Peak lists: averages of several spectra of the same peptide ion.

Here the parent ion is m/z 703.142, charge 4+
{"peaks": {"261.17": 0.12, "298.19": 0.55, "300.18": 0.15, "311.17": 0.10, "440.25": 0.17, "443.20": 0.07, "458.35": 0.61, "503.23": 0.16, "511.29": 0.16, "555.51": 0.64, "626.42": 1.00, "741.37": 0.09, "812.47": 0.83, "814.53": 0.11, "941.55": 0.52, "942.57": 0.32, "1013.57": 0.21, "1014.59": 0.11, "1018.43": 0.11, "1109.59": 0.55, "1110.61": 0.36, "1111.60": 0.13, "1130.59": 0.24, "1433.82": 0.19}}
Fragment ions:
311.17	b3-H2O
440.25	b4-H2O
458.35	b4
511.29	b5-H2O
555.51	y10(2+)
626.42	y6
741.37	b7-H2O
812.47	y7
941.55	y8
942.57	y8 13C
1109.59	y10
1110.61	y10 13C
1130.59	b10
Top hit: SLQEAVMEEIIKPIL(+6)PAEWL(+6)TSATK
ID confidence: good
Mods: a heavy SILAC label on L15 and a heavy SILAC label on L20; Formula: C115[13C]12H209N29O39S; Theoretical neutral mass: 2808.5386 Da; Matched intensity: 75%; Bonds covered: 6 of 24; Protein's organism: Escherichia coli; Residues the ladder does not order: S1-E4, A5-I10, I11-L15, P16-A17, L20-K25

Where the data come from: Source organism: Escherichia coli. Fragmentation used: HCD. Low-resolution MS/MS; allow 0.5 m/z on fragment masses.